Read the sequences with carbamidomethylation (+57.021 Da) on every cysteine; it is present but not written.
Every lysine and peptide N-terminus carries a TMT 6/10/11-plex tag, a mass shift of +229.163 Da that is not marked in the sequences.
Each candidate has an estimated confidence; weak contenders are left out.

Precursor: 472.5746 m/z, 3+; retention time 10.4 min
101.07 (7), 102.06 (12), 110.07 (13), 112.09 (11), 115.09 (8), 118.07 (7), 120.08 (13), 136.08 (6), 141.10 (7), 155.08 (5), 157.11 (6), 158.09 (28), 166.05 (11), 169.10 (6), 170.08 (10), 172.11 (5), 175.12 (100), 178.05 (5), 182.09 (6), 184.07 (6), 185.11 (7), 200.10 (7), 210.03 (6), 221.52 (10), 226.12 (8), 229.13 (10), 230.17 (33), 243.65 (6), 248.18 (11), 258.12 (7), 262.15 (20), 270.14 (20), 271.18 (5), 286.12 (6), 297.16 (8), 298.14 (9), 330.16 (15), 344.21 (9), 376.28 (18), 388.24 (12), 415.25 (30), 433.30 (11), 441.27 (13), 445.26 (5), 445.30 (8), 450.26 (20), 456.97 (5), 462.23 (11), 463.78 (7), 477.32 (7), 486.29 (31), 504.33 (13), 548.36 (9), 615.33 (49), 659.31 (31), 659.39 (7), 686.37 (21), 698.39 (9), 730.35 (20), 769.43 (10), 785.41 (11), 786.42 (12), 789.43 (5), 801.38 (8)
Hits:
  NAAEAAGS[Dehydrated]AAESR, probability 80%
  NAAEAAGSAAE[Dehydrated]SR, probability 5%
Neutral mass: 1414.702 Da
Matched peaks for the first candidate:
mz,ion
175.12,y1
262.15,y2
462.23,y4
659.31,y7
330.16,y7++
730.35,y8
801.38,y9
344.21,b1
415.25,b2
486.29,b3
615.33,b4
686.37,b5
157.11,y1-H2O
158.09,y1-NH3
200.10,int(AAG)
102.06,imm. E
112.09,imm. R-NH3
230.17,cleaved tag

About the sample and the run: Species sampled: Oceanidesulfovibrio marinus. Sample details: run type: fraction series; strain: CS1; material: cells. Peptides were produced with trypsin as the protease. Run on Q Exactive Plus, fragmented with HCD.